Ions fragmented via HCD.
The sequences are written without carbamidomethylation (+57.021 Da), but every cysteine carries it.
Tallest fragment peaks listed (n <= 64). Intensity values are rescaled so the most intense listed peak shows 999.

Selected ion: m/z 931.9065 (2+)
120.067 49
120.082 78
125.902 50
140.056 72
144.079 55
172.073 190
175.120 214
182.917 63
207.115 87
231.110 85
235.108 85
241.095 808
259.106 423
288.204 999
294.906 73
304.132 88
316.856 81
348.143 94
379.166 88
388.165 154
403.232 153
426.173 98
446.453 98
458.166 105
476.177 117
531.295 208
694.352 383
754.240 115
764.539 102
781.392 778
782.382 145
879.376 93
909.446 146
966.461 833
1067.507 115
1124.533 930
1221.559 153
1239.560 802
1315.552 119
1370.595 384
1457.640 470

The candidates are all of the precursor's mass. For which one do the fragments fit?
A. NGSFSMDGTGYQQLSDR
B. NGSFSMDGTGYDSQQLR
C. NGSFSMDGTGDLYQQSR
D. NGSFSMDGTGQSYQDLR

D, i.e. NGSFSMDGTGQSYQDLR. The matched b and y ions number 10 for A, 11 for B, 10 for C and 15 for D.

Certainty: confident
Labelled peaks: 120.082 -> imm F | 144.079 -> a2 | 172.073 -> b2 | 175.120 -> y1 | 207.115 -> internal SF-CO | 231.110 -> a3 | 235.108 -> internal SF | 241.095 -> b3-H2O | 259.106 -> b3 | 288.204 -> y2 | 379.166 -> internal QSY | 388.165 -> b4-H2O | 403.232 -> y3 | 476.177 -> b5-NH3 | 531.295 -> y4 | 694.352 -> y5 | 781.392 -> y6 | 909.446 -> y7 | 966.461 -> y8 | 1067.507 -> y9 | 1124.533 -> y10 | 1221.559 -> y11-H2O | 1239.560 -> y11 | 1370.595 -> y12 | 1457.640 -> y13